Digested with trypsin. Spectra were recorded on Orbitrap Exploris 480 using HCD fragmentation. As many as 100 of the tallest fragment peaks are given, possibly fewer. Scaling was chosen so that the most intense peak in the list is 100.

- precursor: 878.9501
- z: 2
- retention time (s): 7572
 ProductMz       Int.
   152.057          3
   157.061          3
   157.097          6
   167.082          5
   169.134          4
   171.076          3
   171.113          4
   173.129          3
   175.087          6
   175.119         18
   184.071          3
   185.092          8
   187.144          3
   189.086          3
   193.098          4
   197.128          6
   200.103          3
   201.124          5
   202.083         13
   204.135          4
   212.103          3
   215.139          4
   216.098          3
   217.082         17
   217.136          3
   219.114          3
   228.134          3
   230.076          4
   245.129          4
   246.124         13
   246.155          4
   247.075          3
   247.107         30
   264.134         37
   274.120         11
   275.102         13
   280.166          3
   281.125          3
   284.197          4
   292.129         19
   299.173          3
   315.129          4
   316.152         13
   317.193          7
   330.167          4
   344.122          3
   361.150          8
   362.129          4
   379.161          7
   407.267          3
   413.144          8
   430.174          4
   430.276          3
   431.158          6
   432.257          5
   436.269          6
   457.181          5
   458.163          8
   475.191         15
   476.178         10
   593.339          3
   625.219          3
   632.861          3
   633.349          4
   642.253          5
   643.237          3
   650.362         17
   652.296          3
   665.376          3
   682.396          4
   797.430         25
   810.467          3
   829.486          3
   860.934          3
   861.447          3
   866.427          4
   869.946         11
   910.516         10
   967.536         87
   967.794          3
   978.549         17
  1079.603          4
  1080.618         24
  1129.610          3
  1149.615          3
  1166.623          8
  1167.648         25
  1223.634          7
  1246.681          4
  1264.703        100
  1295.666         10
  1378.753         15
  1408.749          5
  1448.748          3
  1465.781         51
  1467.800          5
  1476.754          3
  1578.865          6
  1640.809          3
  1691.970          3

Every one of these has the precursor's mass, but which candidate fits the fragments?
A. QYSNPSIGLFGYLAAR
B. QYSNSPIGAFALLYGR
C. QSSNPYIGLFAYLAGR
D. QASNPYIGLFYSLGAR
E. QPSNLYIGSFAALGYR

A
Matched fragment ions of the b and y series: 17 for A, 10 for B, 7 for C, 3 for D and 3 for E.

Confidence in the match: strong
What each peak is: 157.097: int. PS-CO, 167.082: int. PS-H2O, 171.113: int. IG, 173.129: int. SI-CO, 175.119: y_1, 184.071: int. SN-H2O, 185.092: int. PS, 201.124: int. SI, 202.083: int. SN, 212.103: int. NP, 246.155: y_2, 264.134: a_2, 274.120: b_2-H2O, 275.102: b_2-NH3, 284.197: int. IGL, 292.129: b_2, 317.193: y_3, 361.150: b_3-H2O, 379.161: b_3, 430.276: y_4, 475.191: b_4-H2O, 476.178: b_4-NH3, 593.339: y_5, 632.861: y_12^2, 650.362: y_6, 797.430: y_7, 869.946: prec-H2O^2, 910.516: y_8, 967.536: y_9, 1080.618: y_10, 1167.648: y_11, 1264.703: y_12, 1378.753: y_13, 1448.748: y_14-NH3, 1465.781: y_14
Apparently also in the isolation window: TDVVTLDAQLLGIESTPAQHIASVR (3+), giving 217.082: b_2, 316.152: b_3, 432.257: y_4, 682.396: y_6, 978.549: y_9, 1166.623: y_11, 1295.666: y_12, 1408.749: y_13, 1578.865: y_15